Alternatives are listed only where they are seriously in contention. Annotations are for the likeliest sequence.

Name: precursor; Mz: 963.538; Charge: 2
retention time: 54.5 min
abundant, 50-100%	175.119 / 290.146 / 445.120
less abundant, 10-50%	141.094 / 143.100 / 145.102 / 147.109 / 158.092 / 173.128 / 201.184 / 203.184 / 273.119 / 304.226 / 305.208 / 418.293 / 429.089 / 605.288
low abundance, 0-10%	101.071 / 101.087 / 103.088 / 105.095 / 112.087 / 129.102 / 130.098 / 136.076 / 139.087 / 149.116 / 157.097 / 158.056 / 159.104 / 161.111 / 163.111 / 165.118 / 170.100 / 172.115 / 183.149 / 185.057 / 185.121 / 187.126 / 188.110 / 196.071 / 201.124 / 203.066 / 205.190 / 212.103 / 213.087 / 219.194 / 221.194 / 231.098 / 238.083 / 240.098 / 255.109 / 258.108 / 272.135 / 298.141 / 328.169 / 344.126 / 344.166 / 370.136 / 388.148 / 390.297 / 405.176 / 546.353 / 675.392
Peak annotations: 175.119 [y1]; 290.146 [y2]; 405.176 [y3]; 605.288 [y5]; 418.293 [b1]; 546.353 [b2]; 675.392 [b3]; 158.092 [y1-NH3]; 272.135 [y2-H2O]; 273.119 [y2-NH3]; 388.148 [y3-NH3]; 390.297 [a1]; 101.071 [Q immonium]; 112.087 [R-NH3 immonium]; 305.208 [cleaved tag]
Possible identities:
1) [iTRAQ8plex]-IQEK[iTRAQ8plex]VDSIDDR	99%
PTMs: an iTRAQ 8-plex tag on the N-terminus and an iTRAQ 8-plex tag on K4; Molecular formula: C68[13C]14H140N22[15N]2O28; Explained intensity: 39%; Bonds covered: 7 of 10; From protein: Spectrin beta chain (Sptbn1, A6JQC5); Residues whose order the peaks leave open: K4-D6, S7-I8

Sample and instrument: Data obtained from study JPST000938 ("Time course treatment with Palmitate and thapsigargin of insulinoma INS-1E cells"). organism=Rattus rattus. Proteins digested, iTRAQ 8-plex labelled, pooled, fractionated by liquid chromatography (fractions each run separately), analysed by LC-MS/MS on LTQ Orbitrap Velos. Recorded for this sample: material: INS-1E insulinoma cells; strain: INS-1E. Proteins were subjected to digestion with trypsin. Tandem mass spectra were obtained on LTQ Orbitrap Velos by means of HCD fragmentation.